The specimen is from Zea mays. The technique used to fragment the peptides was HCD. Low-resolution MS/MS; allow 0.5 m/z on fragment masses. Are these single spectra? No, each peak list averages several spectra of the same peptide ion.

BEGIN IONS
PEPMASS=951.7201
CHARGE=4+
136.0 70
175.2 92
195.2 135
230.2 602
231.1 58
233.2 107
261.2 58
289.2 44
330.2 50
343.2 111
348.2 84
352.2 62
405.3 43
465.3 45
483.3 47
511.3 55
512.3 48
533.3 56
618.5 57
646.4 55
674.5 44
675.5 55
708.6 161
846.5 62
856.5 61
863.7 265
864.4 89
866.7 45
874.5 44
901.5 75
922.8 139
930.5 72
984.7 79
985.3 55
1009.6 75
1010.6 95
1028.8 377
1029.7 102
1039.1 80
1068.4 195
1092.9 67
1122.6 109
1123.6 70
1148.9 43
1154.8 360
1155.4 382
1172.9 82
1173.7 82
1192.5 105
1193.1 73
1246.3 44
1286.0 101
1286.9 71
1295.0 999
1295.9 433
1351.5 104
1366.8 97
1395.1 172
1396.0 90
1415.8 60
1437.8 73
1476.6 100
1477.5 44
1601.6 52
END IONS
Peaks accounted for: {"136.0": "Y immonium", "175.2": "y1", "230.2": "b2", "330.2": "y3-NH3", "343.2": "b3", "708.6": "y13++", "863.7": "y23+++ or y16-NH3++", "901.5": "y8", "922.8": "y17++", "930.5": "y25+++", "984.7": "y26+++", "1028.8": "y19++", "1039.1": "y27+++", "1092.9": "y20++", "1122.6": "y29+++", "1154.8": "y30+++", "1172.9": "y21++", "1192.5": "y31+++", "1246.3": "y22++", "1286.0": "y23-H2O++ or y23-NH3++", "1295.0": "y23++", "1351.5": "y24++", "1395.1": "y25++", "1415.8": "y13", "1476.6": "y26++", "1601.6": "y28++"}
Candidates:
* TQLPYSYYSLPFC[Carbamidomethyl]KPDTIVDSAENLGEVLRGDR	99%
Modified residues: carbamidomethylation on C13
Backbone bonds with an ion: 17 of 32